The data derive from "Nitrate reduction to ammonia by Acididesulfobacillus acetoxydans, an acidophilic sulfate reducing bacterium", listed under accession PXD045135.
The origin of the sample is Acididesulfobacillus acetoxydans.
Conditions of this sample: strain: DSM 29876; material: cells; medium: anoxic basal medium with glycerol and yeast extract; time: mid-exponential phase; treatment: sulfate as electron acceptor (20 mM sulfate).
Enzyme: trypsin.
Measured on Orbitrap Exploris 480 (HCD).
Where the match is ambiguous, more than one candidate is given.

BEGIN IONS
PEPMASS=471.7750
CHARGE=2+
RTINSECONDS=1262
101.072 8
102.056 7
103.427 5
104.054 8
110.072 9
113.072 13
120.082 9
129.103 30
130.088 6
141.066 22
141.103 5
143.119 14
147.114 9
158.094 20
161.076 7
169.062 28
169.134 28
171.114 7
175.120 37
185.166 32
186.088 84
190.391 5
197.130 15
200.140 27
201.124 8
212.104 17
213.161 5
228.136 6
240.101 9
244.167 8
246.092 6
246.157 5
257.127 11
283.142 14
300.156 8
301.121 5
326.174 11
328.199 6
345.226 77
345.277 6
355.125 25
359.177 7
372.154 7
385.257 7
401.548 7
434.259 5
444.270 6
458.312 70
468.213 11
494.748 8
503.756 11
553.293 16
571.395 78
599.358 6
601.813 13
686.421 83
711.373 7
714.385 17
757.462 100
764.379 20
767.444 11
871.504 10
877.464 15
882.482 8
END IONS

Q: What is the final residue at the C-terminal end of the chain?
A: Residue: arginine (R).

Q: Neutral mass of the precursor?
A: 941.535 Da, where the mass equals 2 times (m/z − 1.00728).

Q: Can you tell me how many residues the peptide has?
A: Its length is 9 residues.

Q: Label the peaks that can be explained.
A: 175.120 y(1)+; 345.226 y(3)+; 458.312 y(4)+; 571.395 y(5)+; 686.421 y(6)+; 757.462 y(7)+; 871.504 y(8)+; 186.088 b(2)+; 257.127 b(3)+; 372.154 b(4)+; 328.199 y(3)-NH3+; 169.062 b(2)-NH3+; 240.101 b(3)-NH3+; 355.125 b(4)-NH3+; 468.213 b(5)-NH3+; 158.094 a(2)+; 143.119 internal IG-CO; 171.114 internal IG; 300.156 internal ADL

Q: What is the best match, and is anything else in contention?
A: ANADLIGLR [99%]

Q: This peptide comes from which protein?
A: Acyl-CoA dehydrogenase member 9, mitochondrial (DEACI_1578, A0A8S0VX65), residues 569 to 577.

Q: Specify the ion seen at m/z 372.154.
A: Ion b(4)+ is the peak at m/z 372.154: the first 4 residues (ANAD), charge 1+.

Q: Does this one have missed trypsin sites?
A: None.

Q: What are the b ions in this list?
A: b2, b3 and b4.